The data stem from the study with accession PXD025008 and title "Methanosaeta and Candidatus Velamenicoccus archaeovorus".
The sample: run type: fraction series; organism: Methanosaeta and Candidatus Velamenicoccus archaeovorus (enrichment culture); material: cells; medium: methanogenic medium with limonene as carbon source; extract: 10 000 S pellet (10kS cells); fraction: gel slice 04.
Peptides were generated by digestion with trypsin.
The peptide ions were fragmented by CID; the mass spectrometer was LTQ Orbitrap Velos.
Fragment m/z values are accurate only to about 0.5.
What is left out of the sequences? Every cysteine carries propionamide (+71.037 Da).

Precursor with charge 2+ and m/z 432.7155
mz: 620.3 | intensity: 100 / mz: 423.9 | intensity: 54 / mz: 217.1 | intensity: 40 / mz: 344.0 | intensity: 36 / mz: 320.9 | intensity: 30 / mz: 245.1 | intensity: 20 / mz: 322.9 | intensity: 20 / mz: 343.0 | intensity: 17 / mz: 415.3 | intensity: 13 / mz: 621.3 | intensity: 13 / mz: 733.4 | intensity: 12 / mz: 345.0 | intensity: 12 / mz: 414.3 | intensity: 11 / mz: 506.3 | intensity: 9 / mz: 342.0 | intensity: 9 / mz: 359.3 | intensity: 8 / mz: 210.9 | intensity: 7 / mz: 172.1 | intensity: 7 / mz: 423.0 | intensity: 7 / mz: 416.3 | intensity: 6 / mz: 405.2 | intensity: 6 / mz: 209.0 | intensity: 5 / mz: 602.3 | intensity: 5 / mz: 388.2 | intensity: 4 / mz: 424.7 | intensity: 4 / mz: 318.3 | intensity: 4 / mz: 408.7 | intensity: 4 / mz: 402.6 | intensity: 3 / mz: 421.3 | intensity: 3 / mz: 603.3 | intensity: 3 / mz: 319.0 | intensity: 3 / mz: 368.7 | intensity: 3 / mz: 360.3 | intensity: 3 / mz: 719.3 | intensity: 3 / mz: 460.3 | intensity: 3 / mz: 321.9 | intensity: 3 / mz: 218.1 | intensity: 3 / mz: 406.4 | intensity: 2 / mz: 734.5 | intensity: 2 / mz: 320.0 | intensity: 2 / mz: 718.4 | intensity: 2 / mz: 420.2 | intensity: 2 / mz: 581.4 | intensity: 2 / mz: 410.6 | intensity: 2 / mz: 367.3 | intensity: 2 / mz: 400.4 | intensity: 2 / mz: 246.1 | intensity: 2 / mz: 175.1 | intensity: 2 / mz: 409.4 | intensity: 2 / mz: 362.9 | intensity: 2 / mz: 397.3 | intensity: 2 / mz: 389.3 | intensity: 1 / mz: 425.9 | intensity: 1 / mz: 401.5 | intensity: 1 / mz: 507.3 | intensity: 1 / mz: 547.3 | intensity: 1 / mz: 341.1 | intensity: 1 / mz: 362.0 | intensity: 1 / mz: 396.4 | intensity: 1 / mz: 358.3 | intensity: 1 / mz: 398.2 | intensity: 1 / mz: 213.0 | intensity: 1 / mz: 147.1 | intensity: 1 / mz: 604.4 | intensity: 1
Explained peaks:
318.3 → y3
405.2 → y4
506.3 → y5
620.3 → y6
733.4 → y7
245.1 → b2
460.3 → b4
718.4 → b7
388.2 → y4-NH3
602.3 → y6-H2O
342.0 → b3-NH3
217.1 → a2
423.9 → parent-H2O^2
389.3 → y4-NH3 13C
507.3 → y5 13C
621.3 → y6 13C
734.5 → y7 13C
Ranked matches: {"MINTSGNK": "99%"}
Modifications: none
Elemental formula: C34H61N11O13S
Monoisotopic mass: 863.4171 Da
Precursor error: -0.8 ppm
Intensity explained: 53%
Cleavages seen: 6 of 7
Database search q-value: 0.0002
Precursor neutral mass: 863.416 Da
Residues the ladder does not order: G6-N7